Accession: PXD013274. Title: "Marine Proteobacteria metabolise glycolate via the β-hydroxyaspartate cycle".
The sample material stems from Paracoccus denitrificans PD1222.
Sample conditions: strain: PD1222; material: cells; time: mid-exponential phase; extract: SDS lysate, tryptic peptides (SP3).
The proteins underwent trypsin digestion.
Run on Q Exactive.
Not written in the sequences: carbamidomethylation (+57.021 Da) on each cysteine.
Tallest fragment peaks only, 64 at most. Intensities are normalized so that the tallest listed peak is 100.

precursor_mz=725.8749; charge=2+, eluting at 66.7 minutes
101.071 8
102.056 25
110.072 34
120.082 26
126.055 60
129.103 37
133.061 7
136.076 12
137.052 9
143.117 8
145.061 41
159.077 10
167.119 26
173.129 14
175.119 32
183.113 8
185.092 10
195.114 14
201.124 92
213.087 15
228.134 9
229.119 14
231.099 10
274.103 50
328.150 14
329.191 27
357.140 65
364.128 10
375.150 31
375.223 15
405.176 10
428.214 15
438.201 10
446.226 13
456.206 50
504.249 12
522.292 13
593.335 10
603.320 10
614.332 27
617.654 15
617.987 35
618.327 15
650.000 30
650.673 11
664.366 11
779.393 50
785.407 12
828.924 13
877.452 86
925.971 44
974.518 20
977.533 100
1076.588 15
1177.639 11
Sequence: SGETVVVDAAFVEK (confidence 0.99)
Mods: none | Molecular formula: C64H103N15O23 | Precursor mass error: +0.1 ppm | Matched intensity: 41% | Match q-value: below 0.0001 | Protein: ATP-dependent protease ATPase subunit HslU (hslU, A1B5T0) | Neutral mass: 1449.735 Da | Residues whose order the peaks leave open: S1-G2, V12-K14
Peak labels:
101.071 8 none
102.056 25 E immonium
110.072 34 none
120.082 26 F immonium
126.055 60 none
129.103 37 y1-H2O
133.061 7 none
136.076 12 none
137.052 9 none
143.117 8 none
145.061 41 b2
159.077 10 none
167.119 26 none
173.129 14 none
175.119 32 none
183.113 8 none
185.092 10 none
195.114 14 none
201.124 92 none
213.087 15 none
228.134 9 none
229.119 14 none
231.099 10 none
274.103 50 b3
328.150 14 none
329.191 27 none
357.140 65 b4-H2O
364.128 10 none
375.150 31 b4
375.223 15 y3
405.176 10 internal DAAF
428.214 15 none
438.201 10 none
446.226 13 none
456.206 50 b5-H2O
504.249 12 none
522.292 13 y4
593.335 10 y5
603.320 10 none
614.332 27 none
617.654 15 none
617.987 35 none
618.327 15 none
650.000 30 none
650.673 11 none
664.366 11 y6
779.393 50 y7
785.407 12 none
828.924 13 none
877.452 86 none
925.971 44 none
974.518 20 none
977.533 100 y9
1076.588 15 y10
1177.639 11 y11